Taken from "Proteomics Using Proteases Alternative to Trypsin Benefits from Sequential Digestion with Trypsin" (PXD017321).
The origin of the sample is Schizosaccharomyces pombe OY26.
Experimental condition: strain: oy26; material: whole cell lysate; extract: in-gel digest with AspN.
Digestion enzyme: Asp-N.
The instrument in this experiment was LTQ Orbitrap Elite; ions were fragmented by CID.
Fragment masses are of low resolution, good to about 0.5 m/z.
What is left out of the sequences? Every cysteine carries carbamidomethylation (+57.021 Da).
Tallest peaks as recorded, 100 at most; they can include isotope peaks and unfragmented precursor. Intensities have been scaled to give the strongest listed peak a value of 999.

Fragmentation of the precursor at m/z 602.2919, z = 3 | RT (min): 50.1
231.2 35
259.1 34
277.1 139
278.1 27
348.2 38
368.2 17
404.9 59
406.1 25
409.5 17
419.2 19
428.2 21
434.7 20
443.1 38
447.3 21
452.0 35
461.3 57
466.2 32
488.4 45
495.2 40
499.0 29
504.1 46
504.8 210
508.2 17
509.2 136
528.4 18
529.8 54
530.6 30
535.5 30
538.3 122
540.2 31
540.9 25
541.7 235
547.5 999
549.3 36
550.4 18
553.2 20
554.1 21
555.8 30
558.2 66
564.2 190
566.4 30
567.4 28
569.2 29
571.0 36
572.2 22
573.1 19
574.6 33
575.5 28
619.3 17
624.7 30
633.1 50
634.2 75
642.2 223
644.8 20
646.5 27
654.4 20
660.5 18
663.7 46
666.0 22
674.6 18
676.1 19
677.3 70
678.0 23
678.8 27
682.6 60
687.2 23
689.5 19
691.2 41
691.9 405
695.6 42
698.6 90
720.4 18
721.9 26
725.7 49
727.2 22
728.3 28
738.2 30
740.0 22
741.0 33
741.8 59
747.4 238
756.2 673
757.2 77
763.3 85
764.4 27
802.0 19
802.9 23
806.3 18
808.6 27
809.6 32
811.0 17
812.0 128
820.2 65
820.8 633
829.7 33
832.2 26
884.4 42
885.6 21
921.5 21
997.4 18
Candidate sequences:
  DAKNHEILHSHVEEF [99%]
Modified residues: none; Intensity explained: 46%; From protein: Vigilin 1 (vgl1, O59810); Position in protein: 732-746; Observed mass: 1803.854 Da; Stretches of unproven order: D1-H5, E6-L8, S10-E13
Annotated peaks: 747.4 -> y6, 884.4 -> y7, 566.4 -> b5, 921.5 -> b8, 756.2 -> b13²⁺, 820.8 -> b14²⁺, 547.5 -> b14³⁺, 277.1 -> y2-H2O, 538.3 -> a5, 564.2 -> y14³⁺ or b10-H2O²⁺, 642.2 -> b11²⁺ or y5-H2O, 885.6 -> y7+i